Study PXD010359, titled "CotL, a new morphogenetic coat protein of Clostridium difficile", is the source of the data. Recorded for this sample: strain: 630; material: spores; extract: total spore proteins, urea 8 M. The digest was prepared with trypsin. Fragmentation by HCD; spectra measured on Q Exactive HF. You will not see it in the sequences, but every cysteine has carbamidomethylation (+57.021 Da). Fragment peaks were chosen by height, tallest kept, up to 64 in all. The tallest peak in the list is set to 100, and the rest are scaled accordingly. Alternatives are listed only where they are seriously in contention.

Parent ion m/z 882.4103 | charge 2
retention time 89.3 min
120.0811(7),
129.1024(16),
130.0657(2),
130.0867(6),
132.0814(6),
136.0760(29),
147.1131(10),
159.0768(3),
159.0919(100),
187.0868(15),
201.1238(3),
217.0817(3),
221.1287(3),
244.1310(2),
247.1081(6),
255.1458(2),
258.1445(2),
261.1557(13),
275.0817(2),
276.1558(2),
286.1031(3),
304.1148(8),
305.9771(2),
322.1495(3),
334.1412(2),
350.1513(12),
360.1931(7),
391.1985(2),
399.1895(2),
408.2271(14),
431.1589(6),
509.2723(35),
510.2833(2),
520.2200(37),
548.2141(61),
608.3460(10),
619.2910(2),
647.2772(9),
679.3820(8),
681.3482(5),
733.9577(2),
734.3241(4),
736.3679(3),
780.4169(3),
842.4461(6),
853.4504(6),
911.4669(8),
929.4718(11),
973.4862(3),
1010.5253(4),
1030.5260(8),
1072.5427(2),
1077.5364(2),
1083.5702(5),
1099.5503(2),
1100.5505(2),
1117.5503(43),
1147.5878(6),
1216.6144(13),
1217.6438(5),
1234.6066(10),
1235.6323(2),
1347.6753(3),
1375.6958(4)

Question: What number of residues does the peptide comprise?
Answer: 15 residues.

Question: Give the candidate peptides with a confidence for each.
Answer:
  (-17.03)-QSYWVSTSYAVTFNK	0.90

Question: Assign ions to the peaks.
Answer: 147.1131 y1, 261.1557 y2, 408.2271 y3, 509.2723 y4, 608.3460 y5, 679.3820 y6, 842.4461 y7, 929.4718 y8, 1030.5260 y9, 1117.5503 y10, 1216.6144 y11, 548.2141 b4, 647.2772 b5, 734.3241 b6, 129.1024 y1-H2O, 130.0867 y1-NH3, 244.1310 y2-NH3, 391.1985 y3-NH3, 911.4669 y8-H2O, 1099.5503 y10-H2O, 334.1412 a3, 520.2200 a4, 619.2910 a5, 201.1238 int(VT), 350.1513 int(YW), 120.0811 imm F, 136.0760 imm Y, 159.0919 imm W, 1100.5505 y10-H2O isotope
Likely interfering peptide: TDSLLSHVMVYELEK, charge 2, m/z 882.45; its peaks: 217.0817 b2, 276.1558 y2, 304.1148 b3, 681.3482 y5, 780.4169 y6, 1010.5253 y8, 1147.5878 y9